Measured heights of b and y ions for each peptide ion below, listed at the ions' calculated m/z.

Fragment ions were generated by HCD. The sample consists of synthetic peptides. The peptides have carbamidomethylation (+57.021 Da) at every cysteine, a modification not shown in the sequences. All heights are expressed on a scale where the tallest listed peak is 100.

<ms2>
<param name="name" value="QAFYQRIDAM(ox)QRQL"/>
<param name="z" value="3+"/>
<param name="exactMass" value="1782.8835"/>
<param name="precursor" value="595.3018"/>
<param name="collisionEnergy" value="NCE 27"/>
<productMz>132.10 200.10 260.16 347.17 416.26 544.32 573.81 637.84 691.36 719.37 762.39 792.90 794.39 828.42 877.42 990.50</productMz>
<ab>21.06 19.30 10.53 7.02 7.02 14.04 38.60 84.23 7.02 87.70 22.80 100.00 8.77 42.11 10.53 5.26</ab>
<label>"y1" "b2" "y2" "b3" "y3" "y4" "y9++" "y10++" "y5" "y11++" "y6" "y12++" "b6" "y13++" "y7" "y8"</label>
</ms2>

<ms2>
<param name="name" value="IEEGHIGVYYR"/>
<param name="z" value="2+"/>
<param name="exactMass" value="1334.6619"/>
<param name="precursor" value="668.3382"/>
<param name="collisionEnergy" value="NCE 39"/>
<productMz>175.12 243.13 338.18 372.18 429.20 454.24 482.75 501.25 547.27 566.26 600.31 611.80 657.34 679.34 736.36 770.42 835.43 907.48 964.50 1093.54 1222.59</productMz>
<ab>25.00 17.00 8.00 1.00 2.00 9.00 3.00 13.00 3.00 15.00 9.00 2.00 100.00 2.00 3.00 62.01 2.00 10.00 21.00 18.99 8.00</ab>
<label>"y1" "b2" "y2" "b3" "b4" "y7++" "y8++" "y3" "y9++" "b5" "y4" "y10++" "y5" "b6" "b7" "y6" "b8" "y7" "y8" "y9" "y10"</label>
</ms2>

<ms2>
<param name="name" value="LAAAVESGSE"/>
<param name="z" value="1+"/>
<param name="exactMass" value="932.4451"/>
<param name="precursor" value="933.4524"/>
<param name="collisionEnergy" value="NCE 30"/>
<productMz>148.06 185.13 235.09 256.17 292.11 327.20 379.15 426.27 508.19 555.31 607.26 642.35 678.29 749.33</productMz>
<ab>6.00 11.00 10.00 60.01 7.00 100.00 21.00 48.00 25.00 23.00 15.00 10.00 6.00 5.00</ab>
<label>"y1" "b2" "y2" "b3" "y3" "b4" "y4" "b5" "y5" "b6" "y6" "b7" "y7" "y8"</label>
</ms2>

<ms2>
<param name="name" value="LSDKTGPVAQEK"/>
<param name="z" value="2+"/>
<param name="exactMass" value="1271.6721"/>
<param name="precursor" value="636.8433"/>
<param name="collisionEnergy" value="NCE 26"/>
<productMz>147.11 201.12 276.16 316.15 404.21 444.25 475.25 479.27 499.27 536.79 545.29 563.79 580.30 602.31 671.37 728.39 798.44 829.44 869.47 957.54 997.53 1072.56 1126.57</productMz>
<ab>14.00 7.00 16.00 8.00 8.00 27.00 20.00 34.01 5.00 47.00 28.00 6.00 62.01 13.00 23.00 75.00 13.00 100.00 12.00 12.00 12.00 12.00 14.00</ab>
<label>"y1" "b2" "y2" "b3" "y3" "b4" "y4" "y9++" "b10++" "y10++" "b5" "b11++" "y11++" "b6" "y6" "y7" "b8" "y8" "b9" "y9" "b10" "y10" "b11"</label>
</ms2>

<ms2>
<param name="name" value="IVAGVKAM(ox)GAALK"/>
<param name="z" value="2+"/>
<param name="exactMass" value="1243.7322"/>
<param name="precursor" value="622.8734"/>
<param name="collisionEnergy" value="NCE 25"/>
<productMz>147.11 213.16 260.20 284.20 341.22 440.29 481.28 493.28 516.80 566.33 677.37 805.46 961.55 985.55 1032.59 1098.63</productMz>
<ab>33.01 41.99 8.00 7.00 24.00 9.00 9.00 8.00 100.00 29.00 32.01 37.01 11.00 25.00 42.99 28.00</ab>
<label>"y1" "b2" "y2" "b3" "b4" "b5" "y10++" "b11++" "y11++" "y12++" "y7" "y8" "y10" "b11" "y11" "b12"</label>
</ms2>

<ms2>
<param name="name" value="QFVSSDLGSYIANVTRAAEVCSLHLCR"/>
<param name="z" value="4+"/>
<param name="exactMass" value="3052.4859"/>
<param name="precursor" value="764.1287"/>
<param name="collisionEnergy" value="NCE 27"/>
<productMz>175.12 276.13 293.15 335.15 375.20 448.23 473.22 522.76 585.29 587.28 619.65 657.34 698.38 711.69 736.37 740.71 759.71 785.41 786.89 797.41 835.75 836.42 864.76 893.45 893.77 926.79 928.96 945.44 985.51 1044.51 1067.04 1110.55 1139.06 1173.55</productMz>
<ab>15.38 46.14 3.85 7.69 30.76 7.69 7.69 7.69 23.07 3.85 11.54 11.54 7.69 19.23 3.85 15.38 100.00 11.54 15.38 30.76 30.76 42.31 38.45 23.07 76.90 34.62 50.00 11.54 26.93 7.69 19.23 11.54 38.45 3.85</ab>
<label>"y1" "b2" "y4++" "y2" "b3" "y3" "y7++" "y8++" "y4" "y9++" "y16+++" "y17+++" "y5" "y18+++" "y12++" "y19+++" "y20+++" "y6" "y13++" "y21+++" "y22+++" "y14++" "y23+++" "y15++" "y24+++" "y25+++" "y16++" "y7" "y17++" "y8" "y18++" "y19++" "y20++" "y9"</label>
</ms2>